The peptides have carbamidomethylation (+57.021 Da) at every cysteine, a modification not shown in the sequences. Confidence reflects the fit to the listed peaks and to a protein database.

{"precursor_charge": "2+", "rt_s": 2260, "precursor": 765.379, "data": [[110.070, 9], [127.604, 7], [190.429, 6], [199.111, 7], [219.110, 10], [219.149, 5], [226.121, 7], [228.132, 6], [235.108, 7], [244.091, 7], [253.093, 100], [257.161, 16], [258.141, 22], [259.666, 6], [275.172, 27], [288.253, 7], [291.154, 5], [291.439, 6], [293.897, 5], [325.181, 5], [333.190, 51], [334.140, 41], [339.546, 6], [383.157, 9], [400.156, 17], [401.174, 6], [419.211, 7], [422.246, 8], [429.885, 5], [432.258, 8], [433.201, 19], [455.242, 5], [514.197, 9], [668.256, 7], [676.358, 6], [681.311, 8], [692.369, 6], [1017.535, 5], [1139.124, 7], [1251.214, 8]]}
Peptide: HDFNPQVQAAFQK (99%)
Molecular formula: C69H100N20O20
Monoisotopic mass: 1528.7423 Da
Explained intensity: 42%
Bonds covered: 6 of 12
Precursor neutral mass: 1528.743 Da
Specificity: one end was not made by the enzyme
Ions assigned: y2+ 275.172; y3+ 422.246; y6+ 692.369; b2+ 253.093; b3+ 400.156; b4+ 514.197; y2-H2O+ 257.161; y2-NH3+ 258.141; imm H 110.070

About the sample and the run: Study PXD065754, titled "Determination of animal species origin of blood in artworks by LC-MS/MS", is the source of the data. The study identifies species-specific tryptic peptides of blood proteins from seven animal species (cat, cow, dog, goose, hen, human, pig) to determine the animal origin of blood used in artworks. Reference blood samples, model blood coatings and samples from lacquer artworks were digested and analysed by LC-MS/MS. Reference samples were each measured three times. Recorded for this sample: extract: tryptic peptide digest. Proteolysis was carried out with trypsin. The experiment used timsTOF HT as its mass spectrometer.